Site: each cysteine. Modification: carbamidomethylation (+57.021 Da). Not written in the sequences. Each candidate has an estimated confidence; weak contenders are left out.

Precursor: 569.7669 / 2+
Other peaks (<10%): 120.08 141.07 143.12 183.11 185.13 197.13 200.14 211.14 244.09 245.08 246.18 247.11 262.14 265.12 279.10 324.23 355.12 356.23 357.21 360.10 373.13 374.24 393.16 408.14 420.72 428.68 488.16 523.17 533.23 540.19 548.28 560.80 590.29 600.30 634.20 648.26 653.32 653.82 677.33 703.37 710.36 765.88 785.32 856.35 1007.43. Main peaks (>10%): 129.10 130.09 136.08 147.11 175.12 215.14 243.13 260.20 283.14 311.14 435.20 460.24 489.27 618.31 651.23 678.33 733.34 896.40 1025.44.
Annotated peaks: 147.11 y1 +K | 246.18 y2 +V | 374.24 y3 +Q | 489.27 y4 +D | 618.31 y5 +E | 733.34 y6 +D | 896.40 y7 +Y | 1025.44 y8 +E | 243.13 b2 +LE | 129.10 y1-18 | 130.09 y1-17 | 356.23 y3-18 | 357.21 y3-17 | 600.30 y5-18 | 1007.43 y8-18 | 215.14 a2 | 244.09 DQ internal | 245.08 DE internal | 279.10 YD internal | 360.10 DED internal | 408.14 EYD internal | 488.16 DEDQ internal | 523.17 YDED internal | 136.08 Y immonium
Likeliest peptide: LEYDEDQVK - 0.99
Modifications: none
Monoisotopic mass: 1137.5190 Da
Error: +0.2 ppm
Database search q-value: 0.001
Measured neutral mass: 1137.519 Da

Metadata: The sample: organism: Metallosphaera javensis; material: whole cells; treatment: none (host monoculture). Enzyme: trypsin. Data were collected with HCD fragmentation on Orbitrap Exploris 480.